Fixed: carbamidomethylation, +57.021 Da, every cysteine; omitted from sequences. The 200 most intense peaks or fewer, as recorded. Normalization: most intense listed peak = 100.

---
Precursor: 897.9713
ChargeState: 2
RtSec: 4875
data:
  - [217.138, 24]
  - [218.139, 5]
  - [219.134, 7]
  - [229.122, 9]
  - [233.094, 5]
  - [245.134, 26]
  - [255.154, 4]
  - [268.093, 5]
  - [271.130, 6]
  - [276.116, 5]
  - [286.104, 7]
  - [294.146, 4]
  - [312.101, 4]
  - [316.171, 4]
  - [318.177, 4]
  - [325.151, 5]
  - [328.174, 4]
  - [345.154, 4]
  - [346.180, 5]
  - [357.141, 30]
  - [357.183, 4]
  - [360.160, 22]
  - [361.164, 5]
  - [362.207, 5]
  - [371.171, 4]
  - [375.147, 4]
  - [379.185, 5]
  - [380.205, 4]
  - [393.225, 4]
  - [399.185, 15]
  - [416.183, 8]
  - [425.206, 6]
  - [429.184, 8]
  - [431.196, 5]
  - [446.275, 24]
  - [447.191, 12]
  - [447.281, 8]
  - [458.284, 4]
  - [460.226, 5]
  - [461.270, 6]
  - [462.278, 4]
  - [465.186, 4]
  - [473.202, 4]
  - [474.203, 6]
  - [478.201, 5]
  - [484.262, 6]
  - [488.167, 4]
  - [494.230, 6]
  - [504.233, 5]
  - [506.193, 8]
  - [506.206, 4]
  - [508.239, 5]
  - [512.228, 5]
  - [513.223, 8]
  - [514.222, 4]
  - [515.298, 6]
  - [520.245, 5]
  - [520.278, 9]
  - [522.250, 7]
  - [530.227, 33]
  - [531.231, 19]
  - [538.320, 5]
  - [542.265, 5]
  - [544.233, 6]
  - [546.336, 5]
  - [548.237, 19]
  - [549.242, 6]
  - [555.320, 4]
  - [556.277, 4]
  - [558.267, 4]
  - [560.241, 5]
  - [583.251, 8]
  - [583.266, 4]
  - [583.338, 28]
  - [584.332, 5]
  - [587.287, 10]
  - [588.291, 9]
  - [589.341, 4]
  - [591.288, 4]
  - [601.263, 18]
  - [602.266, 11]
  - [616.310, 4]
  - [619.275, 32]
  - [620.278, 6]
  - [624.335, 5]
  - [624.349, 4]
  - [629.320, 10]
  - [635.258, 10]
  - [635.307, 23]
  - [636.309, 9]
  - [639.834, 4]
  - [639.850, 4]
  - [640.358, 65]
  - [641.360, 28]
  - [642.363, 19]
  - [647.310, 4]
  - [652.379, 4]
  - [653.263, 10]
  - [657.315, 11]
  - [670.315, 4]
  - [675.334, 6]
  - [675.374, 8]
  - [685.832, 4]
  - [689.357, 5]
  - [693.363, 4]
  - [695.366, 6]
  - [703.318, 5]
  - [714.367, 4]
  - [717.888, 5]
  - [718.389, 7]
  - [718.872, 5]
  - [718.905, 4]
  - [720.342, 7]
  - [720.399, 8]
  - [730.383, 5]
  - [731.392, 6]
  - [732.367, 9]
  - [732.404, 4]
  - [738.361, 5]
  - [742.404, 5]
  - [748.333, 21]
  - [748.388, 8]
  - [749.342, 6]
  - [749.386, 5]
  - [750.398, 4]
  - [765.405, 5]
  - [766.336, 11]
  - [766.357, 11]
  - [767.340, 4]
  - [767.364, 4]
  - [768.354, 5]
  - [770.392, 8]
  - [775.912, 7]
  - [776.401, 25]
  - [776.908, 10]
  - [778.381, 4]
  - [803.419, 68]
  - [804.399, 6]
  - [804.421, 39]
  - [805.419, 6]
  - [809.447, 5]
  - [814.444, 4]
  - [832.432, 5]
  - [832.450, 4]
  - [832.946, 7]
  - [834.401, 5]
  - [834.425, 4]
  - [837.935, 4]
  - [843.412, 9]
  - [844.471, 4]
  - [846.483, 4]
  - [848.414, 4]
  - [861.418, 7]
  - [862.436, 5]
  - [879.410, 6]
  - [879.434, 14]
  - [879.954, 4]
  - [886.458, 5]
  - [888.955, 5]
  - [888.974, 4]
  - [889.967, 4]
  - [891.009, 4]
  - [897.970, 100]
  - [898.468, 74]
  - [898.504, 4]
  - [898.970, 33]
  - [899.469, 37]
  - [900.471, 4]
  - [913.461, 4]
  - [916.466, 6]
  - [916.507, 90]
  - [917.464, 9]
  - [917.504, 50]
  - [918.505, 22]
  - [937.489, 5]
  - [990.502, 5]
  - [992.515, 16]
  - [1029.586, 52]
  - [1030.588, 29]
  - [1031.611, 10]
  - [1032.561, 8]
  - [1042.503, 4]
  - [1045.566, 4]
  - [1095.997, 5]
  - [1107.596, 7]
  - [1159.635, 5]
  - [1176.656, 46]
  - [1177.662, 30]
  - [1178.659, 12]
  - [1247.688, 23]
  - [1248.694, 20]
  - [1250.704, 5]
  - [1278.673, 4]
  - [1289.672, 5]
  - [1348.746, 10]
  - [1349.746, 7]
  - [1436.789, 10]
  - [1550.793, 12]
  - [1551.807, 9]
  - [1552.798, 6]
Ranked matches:
* MIDSTAFLLYGHWIK: very strong
Modifications: none; Formula: C86H127N19O21S; Theoretical neutral mass: 1793.9175 Da; Error: +5.9 ppm; Intensity explained: 61%; Backbone bonds with an ion: 12 of 14; Measured neutral mass: 1793.928 Da
Annotation: precursor^2 897.970; y7 916.507; precursor^2 13C 898.468; y6 803.419; y5 640.358; y8 1029.586; y7 13C 917.504; y9 1176.656; y6 13C 804.421; precursor^2 13C3 899.469; b5-18 530.227; precursor^2 13C2 898.970; b6 619.275; y9 13C 1177.662; y8 13C 1030.588; y4 583.338; y5 13C 641.360; b2 245.134; y3 446.275; a2 217.138; y10 1247.688; y7 13C2 918.505; b3 360.160; b7-18 748.333; y10 13C 1248.694; b5 548.237; b5-18 13C 531.231; y5 13C2 642.363; b6-18 601.263; b9 992.515; b8 879.434; b4 447.191; y13 1550.793; y9 13C2 1178.659; b7 766.336; b6-18 13C 602.266; y11 1348.746; y13 13C 1551.807; y3 13C 447.281; b4-18 429.184; b8-18 861.418; y13^2 775.912; y11 13C 1349.746; y12^2 718.389; b12^2 675.334; int(YGHW) 544.233; b7-18 13C 749.342; b5 13C 549.242; y8^2 515.298; y6 13C2 805.419; y13 13C2 1552.798; b6 13C 620.278; a2 13C 218.139; y14^2 832.432; a5 520.245; b3 13C 361.164; y9-17 1159.635; precursor-18^2 888.955; y10^2 624.349; b7 13C 767.340

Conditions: Sample species: Adineta vaga. Conditions of this sample: material: whole animal soluble protein extract. Proteolysis was carried out with trypsin. Spectra were acquired on timsTOF Pro.